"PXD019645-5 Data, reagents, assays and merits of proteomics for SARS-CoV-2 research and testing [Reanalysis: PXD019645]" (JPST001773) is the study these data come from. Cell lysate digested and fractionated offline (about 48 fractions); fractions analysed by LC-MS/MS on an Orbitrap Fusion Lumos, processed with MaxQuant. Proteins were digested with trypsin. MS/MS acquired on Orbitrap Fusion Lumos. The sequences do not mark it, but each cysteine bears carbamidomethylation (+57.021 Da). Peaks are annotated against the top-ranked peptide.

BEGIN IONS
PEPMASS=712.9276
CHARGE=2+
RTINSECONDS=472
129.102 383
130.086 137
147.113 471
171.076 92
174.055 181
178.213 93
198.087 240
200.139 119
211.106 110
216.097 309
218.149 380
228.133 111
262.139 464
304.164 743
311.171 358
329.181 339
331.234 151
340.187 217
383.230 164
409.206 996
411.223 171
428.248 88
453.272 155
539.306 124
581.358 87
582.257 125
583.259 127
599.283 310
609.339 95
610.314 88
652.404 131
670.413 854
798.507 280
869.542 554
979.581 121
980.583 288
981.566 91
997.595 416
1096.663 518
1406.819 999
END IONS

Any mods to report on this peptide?
None.

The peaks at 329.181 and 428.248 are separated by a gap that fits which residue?
Taking the difference yields 99.067, in agreement with valine (V), residue mass 99.068.

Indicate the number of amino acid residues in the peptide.
Its length is 13 residues.

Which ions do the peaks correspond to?
129.102 is y1-H2O, 130.086 is y1-NH3, 147.113 is y1, 198.087 is b2-H2O, 200.139 is y2-H2O, 216.097 is b2, 218.149 is y2, 228.133 is internal VQ, 311.171 is b3-H2O, 329.181 is b3, 331.234 is y3, 340.187 is internal PLE, 411.223 is b4-NH3, 428.248 is b4, 453.272 is internal PLEI, 539.306 is b10-NH3++, 609.339 is b6-H2O, 610.314 is b6-NH3, 652.404 is y6-H2O, 670.413 is y6, 798.507 is y7, 869.542 is y8, 979.581 is y9-H2O, 980.583 is y9-NH3, 997.595 is y9, 1096.663 is y10

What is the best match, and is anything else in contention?
1. QSIVQAKPLEIAK: near certain, 99%

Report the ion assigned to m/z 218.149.
m/z 218.149 is y2: the last 2 residues (AK), charge 1+.